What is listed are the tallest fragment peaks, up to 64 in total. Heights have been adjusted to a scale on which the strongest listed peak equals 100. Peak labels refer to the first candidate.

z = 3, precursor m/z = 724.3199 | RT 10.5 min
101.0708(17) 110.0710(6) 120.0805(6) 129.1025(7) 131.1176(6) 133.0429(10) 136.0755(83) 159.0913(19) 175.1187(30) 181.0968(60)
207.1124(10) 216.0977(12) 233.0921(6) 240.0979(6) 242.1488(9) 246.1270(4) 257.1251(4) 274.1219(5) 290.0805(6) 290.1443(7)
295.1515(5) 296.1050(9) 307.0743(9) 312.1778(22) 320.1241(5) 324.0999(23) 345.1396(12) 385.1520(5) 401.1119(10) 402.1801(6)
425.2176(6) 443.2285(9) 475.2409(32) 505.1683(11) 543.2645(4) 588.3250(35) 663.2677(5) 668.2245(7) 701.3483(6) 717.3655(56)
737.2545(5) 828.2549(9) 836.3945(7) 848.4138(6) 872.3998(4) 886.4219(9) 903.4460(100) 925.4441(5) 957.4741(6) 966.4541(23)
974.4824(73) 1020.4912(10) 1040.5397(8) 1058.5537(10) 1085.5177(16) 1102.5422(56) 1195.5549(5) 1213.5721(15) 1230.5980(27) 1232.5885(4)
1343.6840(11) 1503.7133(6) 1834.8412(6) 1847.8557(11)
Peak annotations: y6 = 903.45, Y immonium = 136.08, y7 = 974.48, y5 = 717.37, y8 = 1102.54, y4 = 588.33, y3 = 475.24, y1 = 175.12, y9 = 1230.60, b2 = 324.10, y2 = 312.18, W immonium = 159.09, Q immonium = 101.07, y8-NH3 = 1085.52, y9-NH3 = 1213.57, internal SQE = 345.14, internal SQ = 216.10, y10 = 1343.68, y14 = 1847.86, internal C(cam)SQE = 505.17, C(cam) immonium = 133.04, a2 = 296.11, y6-NH3 = 886.42, internal LQ = 242.15, y11 = 1503.71, internal C(cam)LQ = 402.18, internal EC(cam) = 290.08, H immonium = 110.07, internal C(cam)L = 274.12, y2-NH3 = 295.15, internal QQ = 257.13, internal C(cam)L-CO = 246.13, y13-NH3++ = 872.40, y8-NH3++ = 543.26
Candidate: YC(cam)SQEC(cam)LQQAWELYHR
Match probability: 0.99
Other candidates: none in contention
Modified residues: carbamidomethylation on C2 and carbamidomethylation on C6
Explained intensity: 73%
Precursor neutral mass: 2169.938 Da

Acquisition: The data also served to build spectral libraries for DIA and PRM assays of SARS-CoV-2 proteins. Proteolytic enzyme: trypsin. Instrument: Orbitrap Fusion Lumos.